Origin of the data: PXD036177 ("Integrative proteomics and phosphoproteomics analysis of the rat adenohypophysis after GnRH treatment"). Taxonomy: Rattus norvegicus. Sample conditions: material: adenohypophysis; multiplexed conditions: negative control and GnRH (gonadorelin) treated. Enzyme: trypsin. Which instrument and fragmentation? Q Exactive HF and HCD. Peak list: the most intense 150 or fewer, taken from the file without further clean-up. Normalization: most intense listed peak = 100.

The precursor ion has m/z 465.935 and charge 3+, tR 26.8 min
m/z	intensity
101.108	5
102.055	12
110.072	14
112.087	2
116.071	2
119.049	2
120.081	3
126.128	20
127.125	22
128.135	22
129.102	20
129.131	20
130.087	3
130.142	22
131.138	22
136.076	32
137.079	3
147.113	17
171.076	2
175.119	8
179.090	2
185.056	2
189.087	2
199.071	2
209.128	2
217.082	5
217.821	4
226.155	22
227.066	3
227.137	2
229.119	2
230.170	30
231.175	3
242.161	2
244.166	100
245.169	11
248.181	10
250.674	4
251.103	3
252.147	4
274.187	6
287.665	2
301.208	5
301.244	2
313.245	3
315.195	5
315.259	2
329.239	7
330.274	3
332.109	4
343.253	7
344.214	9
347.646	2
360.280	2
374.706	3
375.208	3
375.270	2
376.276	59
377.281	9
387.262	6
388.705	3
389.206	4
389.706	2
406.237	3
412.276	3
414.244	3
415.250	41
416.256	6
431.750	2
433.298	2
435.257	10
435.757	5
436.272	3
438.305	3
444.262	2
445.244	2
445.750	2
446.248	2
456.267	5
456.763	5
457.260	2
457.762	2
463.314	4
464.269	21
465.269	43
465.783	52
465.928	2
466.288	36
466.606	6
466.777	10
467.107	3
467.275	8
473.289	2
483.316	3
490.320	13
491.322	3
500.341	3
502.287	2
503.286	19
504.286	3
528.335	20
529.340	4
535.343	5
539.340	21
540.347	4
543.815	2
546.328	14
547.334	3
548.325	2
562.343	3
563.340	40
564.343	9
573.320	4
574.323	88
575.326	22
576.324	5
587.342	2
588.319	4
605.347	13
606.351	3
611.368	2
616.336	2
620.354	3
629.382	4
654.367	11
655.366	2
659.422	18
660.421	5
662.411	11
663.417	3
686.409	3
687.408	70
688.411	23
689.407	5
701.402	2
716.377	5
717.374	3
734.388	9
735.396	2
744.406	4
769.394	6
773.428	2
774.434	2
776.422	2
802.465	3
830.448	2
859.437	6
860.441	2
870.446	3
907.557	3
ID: [TMT6plex]-AYVVEDNK[TMT6plex] [confident, 99%]
Modified residues: a TMT 6/10/11-plex tag on the N-terminus and a TMT 6/10/11-plex tag on K8
Calculated monoisotopic mass: 1394.7811 Da
Explained intensity: 30%
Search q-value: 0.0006
Precursor neutral mass: 1394.783 Da
Residues the ladder does not order: none
Peak assignments: imm(E) at 102.055 | reporter ion at 126.128 | reporter ion at 127.125 | reporter ion at 128.135 | reporter ion at 129.131 | reporter ion at 130.142 | reporter ion at 131.138 | imm(Y) at 136.076 | imm(Y) iso1 at 137.079 | tag ion at 230.170 | tag ion iso1 at 231.175 | b1 at 301.208 | y1 at 376.276 | y1 iso1 at 377.281 | a2 at 436.272 | b2 at 464.269 | y2-NH3 at 473.289 | y2 at 490.320 | y2 iso1 at 491.322 | a3 at 535.343 | b3 at 563.340 | b3 iso1 at 564.343 | y3-H2O at 587.342 | y3-NH3 at 588.319 | y3 at 605.347 | y3 iso1 at 606.351 | b4 at 662.411 | b4 iso1 at 663.417 | y4-H2O at 716.377 | y4-H2O iso1 at 717.374 | y4 at 734.388 | y4 iso1 at 735.396
Apparently also in the isolation window: [TMT6plex]-NAITDDYK[TMT6plex], charge 3, m/z 466.59; its peaks: b2 at 415.250 | b3 at 528.335 | y2 at 539.340 | b4 at 629.382 | y3 at 654.367 | b5 at 744.406 | y4 at 769.394 | b6 at 859.437 | y5 at 870.446